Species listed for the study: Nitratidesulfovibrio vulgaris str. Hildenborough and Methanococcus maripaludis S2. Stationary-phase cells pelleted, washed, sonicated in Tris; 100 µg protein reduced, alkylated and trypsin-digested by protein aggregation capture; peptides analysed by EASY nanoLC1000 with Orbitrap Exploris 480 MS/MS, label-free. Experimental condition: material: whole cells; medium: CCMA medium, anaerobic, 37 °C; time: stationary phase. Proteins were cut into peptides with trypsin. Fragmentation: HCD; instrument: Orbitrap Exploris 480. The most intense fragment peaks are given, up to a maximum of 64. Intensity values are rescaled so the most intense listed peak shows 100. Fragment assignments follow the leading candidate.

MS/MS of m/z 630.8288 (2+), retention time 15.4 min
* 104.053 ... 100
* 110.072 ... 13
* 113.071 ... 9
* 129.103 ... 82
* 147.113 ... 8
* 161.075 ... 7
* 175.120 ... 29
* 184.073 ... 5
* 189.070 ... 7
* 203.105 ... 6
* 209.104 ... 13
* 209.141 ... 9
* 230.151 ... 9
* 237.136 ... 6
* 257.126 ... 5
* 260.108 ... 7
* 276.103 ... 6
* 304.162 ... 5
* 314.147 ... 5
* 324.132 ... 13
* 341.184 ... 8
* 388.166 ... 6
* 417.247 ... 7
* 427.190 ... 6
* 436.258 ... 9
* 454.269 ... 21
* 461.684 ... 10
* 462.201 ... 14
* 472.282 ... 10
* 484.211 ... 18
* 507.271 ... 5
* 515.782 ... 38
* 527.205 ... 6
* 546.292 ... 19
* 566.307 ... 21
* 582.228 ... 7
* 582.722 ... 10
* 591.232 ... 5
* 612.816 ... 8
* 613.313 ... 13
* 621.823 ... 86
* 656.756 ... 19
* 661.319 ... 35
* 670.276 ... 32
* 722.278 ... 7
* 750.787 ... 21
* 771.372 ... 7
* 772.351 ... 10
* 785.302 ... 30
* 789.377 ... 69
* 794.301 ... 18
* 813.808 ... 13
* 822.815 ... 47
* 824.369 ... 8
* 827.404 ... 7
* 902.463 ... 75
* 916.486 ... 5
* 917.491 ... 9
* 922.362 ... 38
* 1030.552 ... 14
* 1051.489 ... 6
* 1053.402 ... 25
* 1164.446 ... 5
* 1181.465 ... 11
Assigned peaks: 175.120 y1 +R | 304.162 y2 +E | 417.247 y3 +I | 546.292 y4 +E | 661.319 y5 +D | 789.377 y6 +Q | 902.463 y7 +L | 1030.552 y8 +K | 515.782 y8²⁺ | 566.307 y9²⁺ +T | 472.282 b4 | 771.372 y6-H2O | 772.351 y6-NH3 | 507.271 y8-NH3²⁺ | 341.184 b3-H2O | 454.269 b4-H2O | 203.105 a2 | 621.823 parent-H2O²⁺
ID: ETKLQDEIER
Confidence: 99%
Modified residues: none; Formula: C52H89N15O21; Calculated monoisotopic mass: 1259.6357 Da; Precursor error: +5.8 ppm; Bond coverage: 9 of 9; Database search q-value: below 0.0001; Organism: Methanococcus maripaludis; Neutral mass: 1259.643 Da; Residues the ladder does not order: none